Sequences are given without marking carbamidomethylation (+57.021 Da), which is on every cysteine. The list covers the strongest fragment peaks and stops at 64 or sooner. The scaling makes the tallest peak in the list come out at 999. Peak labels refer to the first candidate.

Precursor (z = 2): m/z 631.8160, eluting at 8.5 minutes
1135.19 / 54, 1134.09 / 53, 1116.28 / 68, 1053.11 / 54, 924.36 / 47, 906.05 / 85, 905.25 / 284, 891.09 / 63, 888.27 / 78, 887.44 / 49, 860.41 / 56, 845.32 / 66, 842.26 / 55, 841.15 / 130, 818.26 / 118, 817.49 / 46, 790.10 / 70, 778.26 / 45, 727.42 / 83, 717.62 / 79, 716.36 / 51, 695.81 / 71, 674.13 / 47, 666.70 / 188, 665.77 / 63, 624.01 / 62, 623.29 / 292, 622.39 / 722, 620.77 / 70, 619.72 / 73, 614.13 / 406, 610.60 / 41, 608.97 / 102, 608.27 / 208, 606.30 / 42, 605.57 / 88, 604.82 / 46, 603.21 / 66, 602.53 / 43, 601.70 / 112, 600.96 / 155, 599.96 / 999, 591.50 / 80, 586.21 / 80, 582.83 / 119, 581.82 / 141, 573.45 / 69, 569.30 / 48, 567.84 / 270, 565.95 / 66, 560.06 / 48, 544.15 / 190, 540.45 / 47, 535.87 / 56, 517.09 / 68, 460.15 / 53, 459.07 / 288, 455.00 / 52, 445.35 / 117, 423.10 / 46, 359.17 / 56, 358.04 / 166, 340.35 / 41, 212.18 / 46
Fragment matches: y3 (358.04) | y3 isotope (359.17) | y8 2+ (423.10) | b4 (517.09) | y5 (544.15) | b5-H2O (614.13) | p-H2O 2+ (622.39) | b7 (818.26) | y8 (845.32) | b8-NH3 (888.27) | b8 (905.25) | b10 (1116.28)
Rank 1: M[Oxidation]NRVDSVSPNK
Posterior probability: 99%
Theoretical neutral mass: 1261.6085 Da; Matched intensity: 30%; Source protein: Translation initiation factor IF-2 (infB, A0A2T5IKA0); Protein's organism: Trichococcus patagoniensis; Residues whose order the peaks leave open: M1-R3, D5-S6, P9-N10

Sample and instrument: Sampled organism(s): Trichococcus patagoniensis. Sample details: strain: DSM 18806T; material: cells; treatment: growth at 0 °C; extract: French press lysate, in-gel tryptic digest; fraction: gel slice b. The digesting enzyme was trypsin. Measured on LTQ Orbitrap (CID). Fragment masses are of low resolution, good to about 0.5 m/z.